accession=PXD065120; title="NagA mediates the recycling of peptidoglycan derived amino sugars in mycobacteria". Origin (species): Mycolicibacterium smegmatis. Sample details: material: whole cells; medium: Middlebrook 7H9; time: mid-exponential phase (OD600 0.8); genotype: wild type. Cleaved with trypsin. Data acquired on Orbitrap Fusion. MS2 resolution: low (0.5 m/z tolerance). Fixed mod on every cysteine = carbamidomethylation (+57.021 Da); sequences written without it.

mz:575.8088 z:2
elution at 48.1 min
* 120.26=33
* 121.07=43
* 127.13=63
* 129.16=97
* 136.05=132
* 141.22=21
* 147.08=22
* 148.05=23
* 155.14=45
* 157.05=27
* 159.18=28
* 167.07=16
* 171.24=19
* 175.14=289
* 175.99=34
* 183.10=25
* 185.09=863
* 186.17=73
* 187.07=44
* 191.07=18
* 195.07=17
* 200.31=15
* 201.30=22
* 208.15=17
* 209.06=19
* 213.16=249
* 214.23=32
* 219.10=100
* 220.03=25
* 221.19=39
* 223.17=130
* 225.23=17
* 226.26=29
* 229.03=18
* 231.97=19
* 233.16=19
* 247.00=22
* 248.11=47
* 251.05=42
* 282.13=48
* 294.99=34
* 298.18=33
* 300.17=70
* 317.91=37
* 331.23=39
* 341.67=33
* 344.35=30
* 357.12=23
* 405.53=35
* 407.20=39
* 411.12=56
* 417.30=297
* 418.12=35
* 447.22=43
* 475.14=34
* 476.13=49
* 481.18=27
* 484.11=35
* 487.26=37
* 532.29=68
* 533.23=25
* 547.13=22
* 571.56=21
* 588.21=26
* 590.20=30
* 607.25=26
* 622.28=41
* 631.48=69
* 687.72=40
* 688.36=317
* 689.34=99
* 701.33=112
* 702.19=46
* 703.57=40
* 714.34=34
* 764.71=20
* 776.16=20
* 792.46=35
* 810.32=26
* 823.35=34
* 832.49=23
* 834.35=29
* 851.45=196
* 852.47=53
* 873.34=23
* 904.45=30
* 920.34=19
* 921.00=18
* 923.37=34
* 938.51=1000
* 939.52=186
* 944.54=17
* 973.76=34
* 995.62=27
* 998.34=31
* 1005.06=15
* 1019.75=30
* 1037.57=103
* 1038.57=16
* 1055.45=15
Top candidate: IVSYGVDIER
Confidence: 99%
Modified residues: none; Elemental formula: C51H83N13O17; Theoretical neutral mass: 1149.6030 Da; Precursor error: +0.1 ppm; Explained intensity: 59%; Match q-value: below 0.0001; Organism: Mycolicibacterium smegmatis
Fragment ions: 938.51 = y8 | 185.09 = a2 | 688.36 = y6 | 417.30 = y3 | 175.14 = y1 | 213.16 = b2 | 851.45 = y7 | 939.52 = y8 isotope | 136.05 = Imm-Y | 1037.57 = y9 | 689.34 = y6 isotope | 300.17 = b3 | 532.29 = y4 | 852.47 = y7 isotope | 282.13 = b3-H2O | 418.12 = y3 isotope | 533.23 = y4 isotope | 1038.57 = y9 isotope